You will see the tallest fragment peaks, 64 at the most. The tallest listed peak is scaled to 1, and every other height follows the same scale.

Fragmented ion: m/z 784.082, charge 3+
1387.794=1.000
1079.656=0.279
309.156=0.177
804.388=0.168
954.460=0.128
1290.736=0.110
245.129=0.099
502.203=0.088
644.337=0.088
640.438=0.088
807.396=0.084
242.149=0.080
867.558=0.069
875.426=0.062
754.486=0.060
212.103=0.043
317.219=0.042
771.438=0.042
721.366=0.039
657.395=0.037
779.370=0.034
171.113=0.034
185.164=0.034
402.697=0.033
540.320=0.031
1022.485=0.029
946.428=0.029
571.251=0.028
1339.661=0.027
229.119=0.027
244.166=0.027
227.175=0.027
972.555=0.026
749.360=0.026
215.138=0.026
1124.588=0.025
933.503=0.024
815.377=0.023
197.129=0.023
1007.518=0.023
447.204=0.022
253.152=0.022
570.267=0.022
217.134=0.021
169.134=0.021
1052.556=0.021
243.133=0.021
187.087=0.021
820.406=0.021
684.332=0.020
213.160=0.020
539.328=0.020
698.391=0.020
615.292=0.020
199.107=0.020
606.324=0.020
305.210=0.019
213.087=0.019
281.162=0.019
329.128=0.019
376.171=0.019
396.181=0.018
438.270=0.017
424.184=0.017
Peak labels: 317.219 y3 +GLK; 640.438 y6 +PLL; 754.486 y7 +N; 867.558 y8 +I; 1079.656 y10 +PD; 540.320 y10++; 1290.736 y12 +PN; 1387.794 y13 +P; 171.113 b2 +AV; 242.149 b3 +A; 570.267 b6-H2O; 571.251 b6-NH3; 815.377 b8-NH3; 946.428 b9-NH3; 199.107 internal TP; 212.103 internal PN; 213.087 internal PD; 217.134 internal PF-CO; 227.175 internal LL; 229.119 internal DI; 245.129 internal PF; 309.156 internal PPN; 376.171 internal PFM; 424.184 internal PNPD; 438.270 internal INPL
Assignment: AVANMTPFMPPNPDINPLLGLK
Confidence: very likely
Runners-up: n/a
Mods: none
Elemental formula: C107H172N26O29S2
Explained intensity: 62%
Backbone bonds with an ion: 9 of 21
Protein match: AB hydrolase-1 domain-containing protein (NEMVEDRAFT_v1g237970, A7RFZ6)
Location: 346-367
Species: Nematostella vectensis

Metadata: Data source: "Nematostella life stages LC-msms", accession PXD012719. The material is from Nematostella vectensis. Digestion: trypsin. What were the spectra measured on? Q Exactive. Multiply charged fragments may be listed at their singly charged m/z, since the data were charge-deconvoluted.